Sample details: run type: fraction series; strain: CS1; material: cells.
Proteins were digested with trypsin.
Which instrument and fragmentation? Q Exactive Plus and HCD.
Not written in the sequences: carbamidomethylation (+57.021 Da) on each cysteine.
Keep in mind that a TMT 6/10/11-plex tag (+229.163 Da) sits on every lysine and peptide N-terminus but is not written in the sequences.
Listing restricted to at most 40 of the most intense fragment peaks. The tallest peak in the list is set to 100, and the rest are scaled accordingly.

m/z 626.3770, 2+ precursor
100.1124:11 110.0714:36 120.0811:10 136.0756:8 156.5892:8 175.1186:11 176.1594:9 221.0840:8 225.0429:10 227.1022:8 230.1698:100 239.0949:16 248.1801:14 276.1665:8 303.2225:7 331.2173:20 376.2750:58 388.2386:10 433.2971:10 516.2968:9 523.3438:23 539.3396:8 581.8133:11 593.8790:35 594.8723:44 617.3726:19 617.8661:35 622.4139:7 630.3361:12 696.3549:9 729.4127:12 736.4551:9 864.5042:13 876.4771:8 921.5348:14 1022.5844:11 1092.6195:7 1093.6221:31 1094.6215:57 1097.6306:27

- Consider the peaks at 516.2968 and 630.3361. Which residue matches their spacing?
  The spacing of 114.0393 matches asparagine (N), whose residue mass is 114.0429.

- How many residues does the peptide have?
  Length: 7 residues.

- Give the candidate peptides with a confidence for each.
  TGQNVFK
Estimated probability: 0.99
Also possible: none in contention

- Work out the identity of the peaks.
  imm F = 120.0811, intact tag = 230.1698, a1 = 303.2225, b1 = 331.2173, y1 = 376.2750, b2 = 388.2386, b3 = 516.2968, y2 = 523.3438, prec-H2O^2+ = 617.3726, prec-NH3^2+ = 617.8661, y3 = 622.4139, b4 = 630.3361, b5 = 729.4127, y4 = 736.4551, b6 = 876.4771, y6 = 921.5348